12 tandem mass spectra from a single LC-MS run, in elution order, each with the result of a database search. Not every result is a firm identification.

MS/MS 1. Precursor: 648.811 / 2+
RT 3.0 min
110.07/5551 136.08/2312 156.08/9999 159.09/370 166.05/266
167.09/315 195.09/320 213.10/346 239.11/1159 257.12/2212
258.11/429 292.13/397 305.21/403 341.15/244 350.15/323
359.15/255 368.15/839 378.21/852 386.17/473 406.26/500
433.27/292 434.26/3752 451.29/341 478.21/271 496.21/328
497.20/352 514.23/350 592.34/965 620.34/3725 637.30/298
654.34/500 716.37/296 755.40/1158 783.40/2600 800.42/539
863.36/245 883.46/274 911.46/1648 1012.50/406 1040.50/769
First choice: [+304.2071]-EWYQETH
Posterior probability: 99%
Elemental formula: C53[13C]7H82N12[15N]2O18
Calculated monoisotopic mass: 1295.6107 Da
Cleavages seen: 6 of 6
Source protein: Microtubule-associated protein 1B (MAP1B, P46821)
Residues: 2431-2437
Order not fixed by the main ion series: none
Marked peaks:
m/z 110.07: immonium H
m/z 136.08: immonium Y
m/z 156.08: y1
m/z 159.09: immonium W
m/z 239.11: y2-H2O
m/z 257.12: y2
m/z 258.11: internal-QE
m/z 292.13: internal-YQ
m/z 305.21: whole tag
m/z 341.15: internal-QET-H2O
m/z 350.15: internal-WY
m/z 359.15: internal-QET
m/z 368.15: y3-H2O
m/z 386.17: y3
m/z 406.26: a1
m/z 434.26: b1
m/z 496.21: y4-H2O
m/z 497.20: y4-NH3
m/z 514.23: y4
m/z 592.34: a2
m/z 620.34: b2
m/z 755.40: a3
m/z 783.40: b3
m/z 863.36: y6
m/z 883.46: a4
m/z 911.46: b4
m/z 1012.50: a5
m/z 1040.50: b5

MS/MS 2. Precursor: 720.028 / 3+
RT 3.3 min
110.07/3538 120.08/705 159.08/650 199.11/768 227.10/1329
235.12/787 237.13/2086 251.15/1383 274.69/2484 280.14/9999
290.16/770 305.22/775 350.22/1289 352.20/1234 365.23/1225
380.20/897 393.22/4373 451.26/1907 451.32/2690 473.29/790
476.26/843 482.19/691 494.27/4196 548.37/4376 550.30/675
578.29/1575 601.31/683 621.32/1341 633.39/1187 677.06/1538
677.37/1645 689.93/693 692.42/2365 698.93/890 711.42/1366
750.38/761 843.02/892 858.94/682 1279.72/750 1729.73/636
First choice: GEGGTTNPHIFPEGSEPK[+304.2071]
Posterior probability: 50%
Other candidates: another sequence or form (50%)
Marked peaks:
m/z 110.07: immonium H
m/z 120.08: immonium F
m/z 159.08: a2
m/z 274.69: y2++
m/z 305.22: whole tag
m/z 451.32: y1
m/z 548.37: y2

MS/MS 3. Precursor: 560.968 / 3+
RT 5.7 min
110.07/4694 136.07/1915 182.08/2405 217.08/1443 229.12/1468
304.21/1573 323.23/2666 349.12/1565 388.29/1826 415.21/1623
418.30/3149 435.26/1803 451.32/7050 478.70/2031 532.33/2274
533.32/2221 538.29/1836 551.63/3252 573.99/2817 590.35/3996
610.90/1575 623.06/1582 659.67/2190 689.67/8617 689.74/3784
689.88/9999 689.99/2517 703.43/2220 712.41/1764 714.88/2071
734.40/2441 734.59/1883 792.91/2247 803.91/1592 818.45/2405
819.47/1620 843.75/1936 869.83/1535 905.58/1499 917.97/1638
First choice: [+304.2071]-LDGLDED[-18.0106]GEK[+304.2071]
Posterior probability: 50%
Other candidates: [+304.2071]-LDGLDEDGE[-18.0106]K[+304.2071] (35%); another sequence or form (15%)
These differ only in where the modification sits.
Source protein: Alpha-2-macroglobulin receptor-associated protein (LRPAP1, P30533)
Residues: 98-107
Marked peaks, taking the likeliest candidate:
m/z 418.30: b1
m/z 451.32: y1
m/z 533.32: b2
m/z 590.35: b3
m/z 703.43: b4
m/z 734.40: y4
m/z 818.45: b5

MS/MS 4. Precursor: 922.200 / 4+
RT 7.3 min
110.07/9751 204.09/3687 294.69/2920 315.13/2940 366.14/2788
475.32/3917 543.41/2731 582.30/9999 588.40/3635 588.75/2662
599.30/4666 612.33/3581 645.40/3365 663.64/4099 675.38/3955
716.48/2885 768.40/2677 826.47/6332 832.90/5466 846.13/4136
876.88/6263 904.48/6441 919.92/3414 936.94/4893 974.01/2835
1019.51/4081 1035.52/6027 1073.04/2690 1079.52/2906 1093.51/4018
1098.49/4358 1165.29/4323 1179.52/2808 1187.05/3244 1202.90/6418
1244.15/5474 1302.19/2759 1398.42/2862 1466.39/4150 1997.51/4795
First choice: [+304.2071]-GSYLTHEASGLDEQGEAREAFLN[+0.9840]GSDGHK[+304.2071] via the M+1 peak
Posterior probability: 85%
Other candidates: another sequence or form (15%)
Elemental formula: C145[13C]14H244N40[15N]4O56
Calculated monoisotopic mass: 3683.7949 Da
Cleavages seen: 10 of 28
Source protein: Cell adhesion molecule 4 (CADM4, Q8NFZ8)
Residues: 353-381
Order not fixed by the main ion series: G1-S2, L4-T5, H6-A8, S9-D12, Q14-L22, G24-D26, H28-K29
Marked peaks:
m/z 110.07: immonium H
m/z 294.69: y2++
m/z 315.13: internal-EQG
m/z 582.30: b8++
m/z 612.33: b3
m/z 645.40: y3
m/z 768.40: b12++
m/z 826.47: b5
m/z 832.90: b13++
m/z 904.48: y6
m/z 1019.51: y7
m/z 1079.52: y27+++

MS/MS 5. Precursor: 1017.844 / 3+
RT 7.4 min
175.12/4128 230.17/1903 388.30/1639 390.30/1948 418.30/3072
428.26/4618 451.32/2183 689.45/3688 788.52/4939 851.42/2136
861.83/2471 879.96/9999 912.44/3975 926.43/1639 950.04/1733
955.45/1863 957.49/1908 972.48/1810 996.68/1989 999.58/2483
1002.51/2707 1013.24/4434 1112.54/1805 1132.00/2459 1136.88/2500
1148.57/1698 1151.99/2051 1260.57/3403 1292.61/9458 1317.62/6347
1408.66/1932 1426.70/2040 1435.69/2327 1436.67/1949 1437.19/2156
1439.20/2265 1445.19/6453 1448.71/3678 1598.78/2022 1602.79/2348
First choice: [+304.2071]-LLSAVPEEGDATRDPGPEPEEEPGVR via the M+1 peak
Posterior probability: 90%
Elemental formula: C124[13C]7H209N33[15N]2O48
Calculated monoisotopic mass: 3049.5165 Da
Cleavages seen: 8 of 25
Source protein: PH and SEC7 domain-containing protein 2 (PSD2, Q9BQI7)
Residues: 6-31
Order not fixed by the main ion series: S3-A4, P6-D14, P15-E18, P19-E22, P23-V25
Marked peaks:
m/z 175.12: y1
m/z 390.30: a1
m/z 418.30: b1
m/z 428.26: y4
m/z 689.45: b4
m/z 788.52: b5
m/z 879.96: b14++
m/z 912.44: y8
m/z 1132.00: y21++
m/z 1260.57: y24++
m/z 1292.61: y12

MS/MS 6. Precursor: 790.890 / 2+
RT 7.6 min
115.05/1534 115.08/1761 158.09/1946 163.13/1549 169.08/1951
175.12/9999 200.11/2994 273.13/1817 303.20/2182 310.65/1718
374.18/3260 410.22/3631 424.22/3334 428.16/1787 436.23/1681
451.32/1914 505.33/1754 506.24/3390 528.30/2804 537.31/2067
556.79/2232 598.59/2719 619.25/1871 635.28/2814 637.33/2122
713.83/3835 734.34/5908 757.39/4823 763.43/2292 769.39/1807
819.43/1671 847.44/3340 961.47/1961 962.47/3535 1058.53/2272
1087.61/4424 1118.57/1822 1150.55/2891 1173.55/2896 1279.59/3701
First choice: [+304.2071]-E[-18.0106]GM[+15.9949]NIVEAMER
Posterior probability: 85%
Other candidates: another sequence or form (15%)
Elemental formula: C59[13C]7H110N16[15N]2O22S2
Calculated monoisotopic mass: 1579.7659 Da
Cleavages seen: 6 of 10
Source protein: Peptidyl-prolyl cis-trans isomerase A (PPIA, P62937)
Residues: 134-144
Order not fixed by the main ion series: E1-M3, A8-E10
Marked peaks:
m/z 158.09: y1-NH3
m/z 175.12: y1
m/z 424.22: y7++
m/z 506.24: y4
m/z 635.28: y5
m/z 734.34: b4
m/z 819.43: a5
m/z 847.44: b5
m/z 961.47: y8
m/z 1058.53: b7-NH3

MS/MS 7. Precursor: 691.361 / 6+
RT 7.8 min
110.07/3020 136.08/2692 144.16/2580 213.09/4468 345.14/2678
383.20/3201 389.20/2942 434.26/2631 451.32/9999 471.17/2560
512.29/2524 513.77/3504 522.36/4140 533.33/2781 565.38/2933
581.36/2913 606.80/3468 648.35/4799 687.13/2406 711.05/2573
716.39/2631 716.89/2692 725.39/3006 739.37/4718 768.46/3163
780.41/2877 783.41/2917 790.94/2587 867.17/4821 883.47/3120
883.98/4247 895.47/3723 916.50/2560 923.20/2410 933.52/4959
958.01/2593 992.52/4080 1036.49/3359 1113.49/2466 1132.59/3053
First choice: [+304.2071]-QK[+304.2071]QEEESLGQVTDQVEVNAQNSVPDEEAK[+304.2071] via the M+2 peak
Posterior probability: 60%
Other candidates: another sequence or form (40%)
Marked peaks:
m/z 345.14: internal-TDQ
m/z 451.32: y1
m/z 471.17: internal-PDEE
m/z 522.36: y2
m/z 725.39: b7-H2O++
m/z 790.94: b8++
m/z 883.47: b10++
m/z 883.98: b10++ iso1
m/z 895.47: y5
m/z 992.52: y6

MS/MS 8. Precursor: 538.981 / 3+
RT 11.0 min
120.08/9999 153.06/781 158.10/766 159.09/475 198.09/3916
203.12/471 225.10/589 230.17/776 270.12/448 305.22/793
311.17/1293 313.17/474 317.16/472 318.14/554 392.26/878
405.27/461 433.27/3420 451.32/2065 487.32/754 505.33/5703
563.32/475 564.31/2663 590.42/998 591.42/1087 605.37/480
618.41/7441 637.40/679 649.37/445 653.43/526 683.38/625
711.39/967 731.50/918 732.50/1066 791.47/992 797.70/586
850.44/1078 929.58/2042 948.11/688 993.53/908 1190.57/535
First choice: [+304.2071]-QMFLAT[-18.0106]WK[+304.2071]
Posterior probability: 85%
Other candidates: another sequence or form (15%)
Elemental formula: C65[13C]14H121N13[15N]4O16S
Calculated monoisotopic mass: 1613.9249 Da
Cleavages seen: 6 of 7
Source protein: AP-1 complex subunit beta-1 (AP1B1, Q10567)
Residues: 844-851
Order not fixed by the main ion series: A5-T6
Marked peaks:
m/z 120.08: immonium F
m/z 159.09: immonium W
m/z 405.27: a1
m/z 433.27: b1
m/z 451.32: y1
m/z 564.31: b2
m/z 637.40: y2
m/z 683.38: a3
m/z 711.39: b3
m/z 791.47: y4

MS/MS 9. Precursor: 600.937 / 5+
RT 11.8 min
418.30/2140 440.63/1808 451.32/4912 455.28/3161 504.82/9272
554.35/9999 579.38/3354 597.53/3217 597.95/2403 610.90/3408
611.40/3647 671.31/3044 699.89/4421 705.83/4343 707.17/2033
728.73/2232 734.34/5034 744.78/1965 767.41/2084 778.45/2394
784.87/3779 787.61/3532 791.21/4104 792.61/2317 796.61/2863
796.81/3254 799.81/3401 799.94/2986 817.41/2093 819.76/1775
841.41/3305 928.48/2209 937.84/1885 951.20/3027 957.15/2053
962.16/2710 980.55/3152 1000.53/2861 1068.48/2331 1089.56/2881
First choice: [+304.2071]-K[+304.2071]GDVVIVLTGWRPGSGFTN[+0.9840]TMR
Posterior probability: 60%
Other candidates: another sequence or form (40%)
Marked peaks:
m/z 455.28: b3++
m/z 504.82: b4++
m/z 554.35: b5++
m/z 597.53: parent-NH3^5
m/z 610.90: b6++
m/z 611.40: b6++ iso1
m/z 705.83: y12++
m/z 734.34: y13++
m/z 784.87: y14++
m/z 841.41: y15++
m/z 1068.48: y10

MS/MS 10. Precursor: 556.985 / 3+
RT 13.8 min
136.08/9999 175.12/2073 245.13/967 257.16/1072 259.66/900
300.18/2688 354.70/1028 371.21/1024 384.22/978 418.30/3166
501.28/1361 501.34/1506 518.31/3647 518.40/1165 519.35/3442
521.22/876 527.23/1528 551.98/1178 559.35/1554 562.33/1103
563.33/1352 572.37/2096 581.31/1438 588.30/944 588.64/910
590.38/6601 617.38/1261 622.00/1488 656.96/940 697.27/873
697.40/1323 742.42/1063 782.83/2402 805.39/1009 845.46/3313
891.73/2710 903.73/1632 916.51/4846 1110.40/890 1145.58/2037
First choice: [+304.2071]-LTAYAMT[-18.0106]IPFVR
Posterior probability: 85%
Other candidates: another sequence or form (15%)
Elemental formula: C73[13C]7H126N16[15N]2O18S
Calculated monoisotopic mass: 1667.9394 Da
Cleavages seen: 7 of 11
Source protein: Trifunctional enzyme subunit alpha, mitochondrial (HADHA, P40939)
Residues: 268-279
Order not fixed by the main ion series: M6-I8, P9-V11
Marked peaks:
m/z 136.08: immonium Y
m/z 175.12: y1
m/z 245.13: internal-PF
m/z 257.16: y2-NH3
m/z 259.66: y4++
m/z 418.30: b1
m/z 501.28: y4-NH3
m/z 501.34: b2-H2O
m/z 518.31: y4
m/z 519.35: b2
m/z 572.37: b3-H2O
m/z 590.38: b3
m/z 697.40: y6-NH3
m/z 845.46: y7
m/z 916.51: y8

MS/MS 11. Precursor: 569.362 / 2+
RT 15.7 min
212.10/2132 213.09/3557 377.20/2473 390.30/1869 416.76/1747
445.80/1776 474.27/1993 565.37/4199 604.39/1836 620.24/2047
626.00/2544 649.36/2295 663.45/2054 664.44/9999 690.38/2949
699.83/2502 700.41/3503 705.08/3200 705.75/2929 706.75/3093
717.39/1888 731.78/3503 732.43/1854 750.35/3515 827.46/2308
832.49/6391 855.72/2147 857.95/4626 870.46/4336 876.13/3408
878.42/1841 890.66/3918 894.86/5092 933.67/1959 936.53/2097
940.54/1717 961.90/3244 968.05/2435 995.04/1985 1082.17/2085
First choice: not identified

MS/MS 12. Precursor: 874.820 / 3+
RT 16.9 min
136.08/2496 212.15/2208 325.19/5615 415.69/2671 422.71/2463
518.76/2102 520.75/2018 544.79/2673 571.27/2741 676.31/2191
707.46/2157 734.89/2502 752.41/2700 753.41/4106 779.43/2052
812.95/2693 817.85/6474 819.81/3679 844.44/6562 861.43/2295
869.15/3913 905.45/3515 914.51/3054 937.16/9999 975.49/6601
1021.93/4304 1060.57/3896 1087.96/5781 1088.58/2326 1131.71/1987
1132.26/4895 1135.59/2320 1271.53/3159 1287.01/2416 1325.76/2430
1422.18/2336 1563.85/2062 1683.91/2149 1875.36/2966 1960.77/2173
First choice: [+304.2071]-YFSC[+57.0215]LIPLNVLFVEDGK[+304.2071]
Posterior probability: 55%
Other candidates: another sequence or form (45%)
Marked peaks:
m/z 136.08: immonium Y
m/z 752.41: y4
m/z 869.15: parent-NH3+++
m/z 975.49: b5
m/z 1088.58: b6

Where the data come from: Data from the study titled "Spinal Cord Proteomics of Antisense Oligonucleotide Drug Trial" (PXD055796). The analysed material came from Homo sapiens. Sample conditions: run type: fraction series; material: spinal cord tissue; extract: high-pH reversed-phase peptide fraction; fraction: 43. The protein sample was treated with trypsin for digestion. Data were collected with HCD fragmentation on Orbitrap Astral.